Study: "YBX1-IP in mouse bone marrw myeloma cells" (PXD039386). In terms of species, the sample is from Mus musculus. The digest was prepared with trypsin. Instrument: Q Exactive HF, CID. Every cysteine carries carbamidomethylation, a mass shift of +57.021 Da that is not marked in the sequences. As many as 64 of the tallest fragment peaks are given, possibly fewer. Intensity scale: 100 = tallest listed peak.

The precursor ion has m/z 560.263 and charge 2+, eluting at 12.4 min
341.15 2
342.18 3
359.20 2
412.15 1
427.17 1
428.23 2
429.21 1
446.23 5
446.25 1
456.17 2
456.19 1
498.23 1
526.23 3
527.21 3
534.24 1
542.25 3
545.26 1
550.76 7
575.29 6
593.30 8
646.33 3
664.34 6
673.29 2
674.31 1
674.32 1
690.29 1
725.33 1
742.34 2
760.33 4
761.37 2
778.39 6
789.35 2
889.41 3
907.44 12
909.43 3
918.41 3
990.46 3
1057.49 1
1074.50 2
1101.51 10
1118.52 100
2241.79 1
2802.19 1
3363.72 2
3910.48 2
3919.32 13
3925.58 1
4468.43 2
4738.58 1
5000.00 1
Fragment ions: 359.20 (y3 +PSR) | 446.23 (y4 +S) | 593.30 (y5 +F) | 664.34 (y6 +A) | 778.39 (y7 +N) | 907.44 (y8 +E) | 456.17 (b4) | 527.21 (b5 +A) | 342.18 (y3-NH3) | 428.23 (y4-H2O) | 429.21 (y4-NH3) | 575.29 (y5-H2O) | 646.33 (y6-H2O) | 761.37 (y7-NH3) | 889.41 (y8-H2O) | 990.46 (y9-H2O)
Plausible peptides:
1. [Gln->pyro-Glu]-QTENAFSPSR - 0.99
PTMs: cyclisation to pyroglutamate on the N-terminus
Monoisotopic mass: 1118.4993 Da
Matched intensity: 27%
Bond coverage: 6 of 9
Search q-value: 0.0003
Neutral mass: 1118.511 Da